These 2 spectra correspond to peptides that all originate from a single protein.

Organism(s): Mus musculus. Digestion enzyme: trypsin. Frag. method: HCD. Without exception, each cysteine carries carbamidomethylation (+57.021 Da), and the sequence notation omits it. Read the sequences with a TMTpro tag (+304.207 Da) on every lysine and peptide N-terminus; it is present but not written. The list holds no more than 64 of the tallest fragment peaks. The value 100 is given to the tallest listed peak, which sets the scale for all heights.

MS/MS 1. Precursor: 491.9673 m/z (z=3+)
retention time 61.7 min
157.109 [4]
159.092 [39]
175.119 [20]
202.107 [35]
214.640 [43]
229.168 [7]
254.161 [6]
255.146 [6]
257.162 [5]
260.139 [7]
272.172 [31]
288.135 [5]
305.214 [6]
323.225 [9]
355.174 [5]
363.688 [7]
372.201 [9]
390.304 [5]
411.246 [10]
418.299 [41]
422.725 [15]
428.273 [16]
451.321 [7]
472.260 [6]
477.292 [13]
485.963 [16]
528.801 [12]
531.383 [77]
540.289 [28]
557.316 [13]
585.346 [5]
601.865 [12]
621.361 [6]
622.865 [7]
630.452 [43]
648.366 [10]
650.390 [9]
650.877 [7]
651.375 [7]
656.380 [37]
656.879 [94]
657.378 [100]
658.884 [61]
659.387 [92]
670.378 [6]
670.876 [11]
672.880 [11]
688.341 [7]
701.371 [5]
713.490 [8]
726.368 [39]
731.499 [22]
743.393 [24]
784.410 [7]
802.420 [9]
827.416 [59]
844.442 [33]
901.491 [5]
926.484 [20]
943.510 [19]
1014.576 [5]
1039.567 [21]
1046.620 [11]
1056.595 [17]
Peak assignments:
m/z 157.109: y1-H2O
m/z 159.092: immonium W
m/z 175.119: y1
m/z 214.640: y3++
m/z 254.161: y2-H2O
m/z 255.146: y2-NH3
m/z 260.139: internal TW-CO
m/z 272.172: y2
m/z 288.135: internal TW
m/z 305.214: intact tag
m/z 363.688: y5-NH3++
m/z 372.201: y5++
m/z 390.304: a1
m/z 411.246: y3-NH3
m/z 418.299: b1
m/z 422.725: y6++
m/z 428.273: y3
m/z 472.260: y7++
m/z 485.963: p-H2O+++
m/z 528.801: y8++
m/z 531.383: b2
m/z 540.289: y4-NH3
m/z 557.316: y4
m/z 601.865: b7++
m/z 630.452: b3
m/z 650.390: b8++
m/z 713.490: b4-H2O
m/z 726.368: y5-NH3
m/z 731.499: b4
m/z 743.393: y5
m/z 827.416: y6-NH3
m/z 844.442: y6
m/z 926.484: y7-NH3
m/z 943.510: y7
m/z 1039.567: y8-NH3
m/z 1046.620: b6
m/z 1056.595: y8
Putative IDs:
* LLVTWERPR [99%]

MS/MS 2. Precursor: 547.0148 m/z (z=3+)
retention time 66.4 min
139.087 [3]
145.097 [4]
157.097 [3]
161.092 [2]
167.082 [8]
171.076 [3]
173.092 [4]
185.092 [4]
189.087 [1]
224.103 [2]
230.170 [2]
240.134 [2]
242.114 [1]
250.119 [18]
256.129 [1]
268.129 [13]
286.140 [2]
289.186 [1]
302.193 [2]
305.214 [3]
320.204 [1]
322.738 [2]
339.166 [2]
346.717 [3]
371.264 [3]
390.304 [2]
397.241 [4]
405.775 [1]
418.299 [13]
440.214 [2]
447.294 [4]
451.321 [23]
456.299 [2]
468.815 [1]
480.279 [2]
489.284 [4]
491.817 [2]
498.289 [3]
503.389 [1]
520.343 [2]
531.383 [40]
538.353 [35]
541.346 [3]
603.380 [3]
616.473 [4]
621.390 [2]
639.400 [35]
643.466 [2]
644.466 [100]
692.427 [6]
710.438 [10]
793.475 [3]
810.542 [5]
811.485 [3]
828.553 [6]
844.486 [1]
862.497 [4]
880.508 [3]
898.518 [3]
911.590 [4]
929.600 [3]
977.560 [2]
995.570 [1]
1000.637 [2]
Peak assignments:
m/z 145.097: internal TA-CO
m/z 157.097: internal PS-CO
m/z 161.092: internal ST-CO
m/z 167.082: internal PS-H2O
m/z 171.076: internal ST-H2O
m/z 173.092: internal TA
m/z 185.092: internal PS
m/z 189.087: internal ST
m/z 268.129: internal PST-H2O
m/z 286.140: internal PST
m/z 305.214: intact tag
m/z 320.204: y3++
m/z 346.717: y4-H2O++
m/z 390.304: a1
m/z 397.241: y5-H2O++
m/z 418.299: b1
m/z 451.321: y1
m/z 489.284: y7-H2O++
m/z 498.289: y7++
m/z 503.389: a2
m/z 520.343: y2-H2O
m/z 531.383: b2
m/z 538.353: y2
m/z 616.473: a3
m/z 621.390: y3-H2O
m/z 639.400: y3
m/z 644.466: b3
m/z 692.427: y4-H2O
m/z 710.438: y4
m/z 793.475: y5-H2O
m/z 810.542: b5-H2O
m/z 811.485: y5
m/z 828.553: b5
m/z 880.508: y6-H2O
m/z 898.518: y6
m/z 911.590: b6-H2O
m/z 929.600: b6
m/z 977.560: y7-H2O
m/z 995.570: y7
m/z 1000.637: b7
Putative IDs:
* LLLPSTATSK [99%]

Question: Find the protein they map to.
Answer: Receptor-type tyrosine-protein phosphatase zeta (Ptprz1, B9EKR1).